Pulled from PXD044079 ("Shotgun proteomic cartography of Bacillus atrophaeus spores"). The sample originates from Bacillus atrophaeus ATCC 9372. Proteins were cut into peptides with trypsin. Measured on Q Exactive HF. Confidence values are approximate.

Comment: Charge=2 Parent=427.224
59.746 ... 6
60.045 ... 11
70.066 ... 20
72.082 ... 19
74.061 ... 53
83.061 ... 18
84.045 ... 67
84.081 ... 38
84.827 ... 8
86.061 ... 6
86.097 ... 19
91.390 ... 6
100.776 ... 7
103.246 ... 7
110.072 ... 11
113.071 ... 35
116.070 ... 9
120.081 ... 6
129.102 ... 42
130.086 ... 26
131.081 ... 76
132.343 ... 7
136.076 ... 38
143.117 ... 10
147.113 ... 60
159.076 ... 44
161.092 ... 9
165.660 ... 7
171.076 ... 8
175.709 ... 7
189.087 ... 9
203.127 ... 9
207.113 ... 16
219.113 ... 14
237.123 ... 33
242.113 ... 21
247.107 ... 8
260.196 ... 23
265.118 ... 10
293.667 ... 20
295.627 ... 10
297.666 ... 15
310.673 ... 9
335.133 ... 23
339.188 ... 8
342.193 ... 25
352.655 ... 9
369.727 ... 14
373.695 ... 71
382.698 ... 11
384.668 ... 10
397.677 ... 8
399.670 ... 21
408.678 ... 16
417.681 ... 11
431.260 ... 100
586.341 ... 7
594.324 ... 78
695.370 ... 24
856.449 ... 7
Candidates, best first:
* ASTYGNLK [99%]
Matched intensity: 60%
Protein match: Phosphoenolpyruvate-protein phosphotransferase (BATR1942_04720, A0ABM5LVL8)
Organism: Bacillus atrophaeus
Measured neutral mass: 852.433 Da
Assignments: 60.045 [imm. S]; 74.061 [imm. T]; 84.081 [imm. K-NH3]; 86.097 [imm. L/I]; 129.102 [y(1)-H2O]; 130.086 [y(1)-NH3]; 131.081 [a(2)]; 136.076 [imm. Y]; 147.113 [y(1)]; 159.076 [b(2)]; 161.092 [internal ST-CO]; 171.076 [internal ST-H2O]; 189.087 [internal ST]; 237.123 [internal TY-CO]; 242.113 [b(3)-H2O]; 247.107 [internal TY-H2O]; 260.196 [y(2)]; 265.118 [internal TY]; 297.666 [y(5)^2]; 335.133 [internal YGN]; 339.188 [y(6)-H2O^2]; 382.698 [y(7)-H2O^2]; 431.260 [y(4)]; 594.324 [y(5)]; 695.370 [y(6)]